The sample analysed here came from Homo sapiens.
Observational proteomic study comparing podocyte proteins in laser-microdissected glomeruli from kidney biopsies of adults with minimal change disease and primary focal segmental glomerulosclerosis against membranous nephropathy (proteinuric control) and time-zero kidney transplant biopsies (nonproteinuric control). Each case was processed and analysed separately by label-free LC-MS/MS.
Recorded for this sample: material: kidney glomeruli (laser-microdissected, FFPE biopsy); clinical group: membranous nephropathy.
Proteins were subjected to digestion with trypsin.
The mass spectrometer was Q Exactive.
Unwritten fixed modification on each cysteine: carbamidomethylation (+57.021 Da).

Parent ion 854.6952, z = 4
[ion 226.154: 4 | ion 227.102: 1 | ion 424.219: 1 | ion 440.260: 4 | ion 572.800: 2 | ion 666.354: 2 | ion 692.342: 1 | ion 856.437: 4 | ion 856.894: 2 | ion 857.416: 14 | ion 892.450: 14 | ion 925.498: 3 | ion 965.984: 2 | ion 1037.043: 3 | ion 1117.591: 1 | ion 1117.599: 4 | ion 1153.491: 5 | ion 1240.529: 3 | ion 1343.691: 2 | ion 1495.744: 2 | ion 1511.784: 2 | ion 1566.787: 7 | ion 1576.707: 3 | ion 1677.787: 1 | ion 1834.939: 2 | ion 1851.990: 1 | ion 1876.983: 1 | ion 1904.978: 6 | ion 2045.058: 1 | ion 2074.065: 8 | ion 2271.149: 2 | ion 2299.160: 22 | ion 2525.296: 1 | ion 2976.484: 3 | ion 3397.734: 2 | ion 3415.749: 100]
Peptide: LRREEAEESGPQLAPLGAPAPEPKPEPEPPAR
Certainty: probable
Modifications: none
Chemical formula: C149H239N43O49
Mass error: -0.4 ppm
Cleavages seen: 8 of 31
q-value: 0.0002
Protein match: EF-hand domain-containing protein D1 (EFHD1, Q9BUP0)
Residues whose order the peaks leave open: L1-L13, P15-A18, P19-A20, P21-E22, P23-K24, P25-E26, P27-E28, P29-R32
Explained peaks: 440.260 (y4) | 666.354 (y6) | 892.450 (y8) | 925.498 (y18(2+)) | 1037.043 (b20(2+)) | 1117.599 (y10) | 1343.691 (y12) | 1495.744 (b13) | 1511.784 (y14) | 1566.787 (b14) | 1876.983 (a18) | 1904.978 (b18) | 2299.160 (b22) | 2976.484 (b28) | 3415.749 (precursor)